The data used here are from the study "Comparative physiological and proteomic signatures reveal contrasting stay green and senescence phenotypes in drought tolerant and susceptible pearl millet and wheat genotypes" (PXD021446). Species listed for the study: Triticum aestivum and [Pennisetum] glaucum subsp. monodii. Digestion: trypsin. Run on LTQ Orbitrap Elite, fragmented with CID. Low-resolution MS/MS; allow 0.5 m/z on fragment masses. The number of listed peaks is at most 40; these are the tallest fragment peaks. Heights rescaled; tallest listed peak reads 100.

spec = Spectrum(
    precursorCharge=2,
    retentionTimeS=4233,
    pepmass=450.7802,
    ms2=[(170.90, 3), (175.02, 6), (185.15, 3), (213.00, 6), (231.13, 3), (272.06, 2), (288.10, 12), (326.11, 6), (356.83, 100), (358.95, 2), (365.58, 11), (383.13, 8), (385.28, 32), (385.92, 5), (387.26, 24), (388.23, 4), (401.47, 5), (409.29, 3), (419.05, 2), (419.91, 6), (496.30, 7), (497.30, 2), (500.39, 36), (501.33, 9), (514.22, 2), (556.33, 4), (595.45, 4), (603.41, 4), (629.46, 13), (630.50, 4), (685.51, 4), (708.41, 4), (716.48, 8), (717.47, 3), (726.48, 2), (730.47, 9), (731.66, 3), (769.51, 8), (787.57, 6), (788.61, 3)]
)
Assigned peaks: {"175.02": "y1", "288.10": "y2", "387.26": "y3", "500.39": "y4", "629.46": "y5", "730.47": "y6", "365.58": "y6++", "787.57": "y7", "272.06": "b3", "514.22": "b5", "726.48": "b7", "356.83": "y6-H2O++", "769.51": "y7-H2O", "385.28": "y7-H2O++", "383.13": "b4-H2O", "496.30": "b5-H2O", "595.45": "b6-H2O", "708.41": "b7-H2O", "388.23": "y3 M+1", "501.33": "y4 M+1", "630.50": "y5 M+1", "731.66": "y6 M+1", "788.61": "y7 M+1"}
Best match: LGTELVLR, 0.99
Modified residues: none
Theoretical neutral mass: 899.5440 Da
Precursor mass error: +2.0 ppm
Matched intensity: 82%
Cleavages seen: 7 of 7
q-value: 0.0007
Residues whose order the peaks leave open: none